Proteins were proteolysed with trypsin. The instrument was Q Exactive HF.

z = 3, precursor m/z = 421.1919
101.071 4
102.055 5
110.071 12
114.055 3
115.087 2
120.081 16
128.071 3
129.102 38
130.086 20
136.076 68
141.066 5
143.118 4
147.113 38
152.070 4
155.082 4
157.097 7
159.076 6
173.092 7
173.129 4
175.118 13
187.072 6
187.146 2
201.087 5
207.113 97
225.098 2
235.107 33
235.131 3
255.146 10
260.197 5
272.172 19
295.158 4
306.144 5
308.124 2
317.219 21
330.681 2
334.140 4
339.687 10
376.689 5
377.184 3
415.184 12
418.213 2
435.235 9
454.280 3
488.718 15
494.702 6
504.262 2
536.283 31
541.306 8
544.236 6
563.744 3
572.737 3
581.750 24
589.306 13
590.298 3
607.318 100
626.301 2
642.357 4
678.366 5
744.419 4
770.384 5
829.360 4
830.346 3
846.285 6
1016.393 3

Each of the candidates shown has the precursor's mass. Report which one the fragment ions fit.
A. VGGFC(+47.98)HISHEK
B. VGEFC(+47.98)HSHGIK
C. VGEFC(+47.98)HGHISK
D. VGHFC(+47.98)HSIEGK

Option B, VGEFC(+47.98)HSHGIK.

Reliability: 90%
What each peak is:
102.055,E immonium
110.071,H immonium
120.081,F immonium
129.102,a2
130.086,y1-NH3
147.113,y1
157.097,b2
260.197,y2
317.219,y3
330.681,y6-H2O²⁺
334.140,internal GEF
339.687,y6²⁺
415.184,y7²⁺
454.280,y4
488.718,y8²⁺
541.306,y5
544.236,y9-H2O²⁺
581.750,y10²⁺
678.366,y6
829.360,y7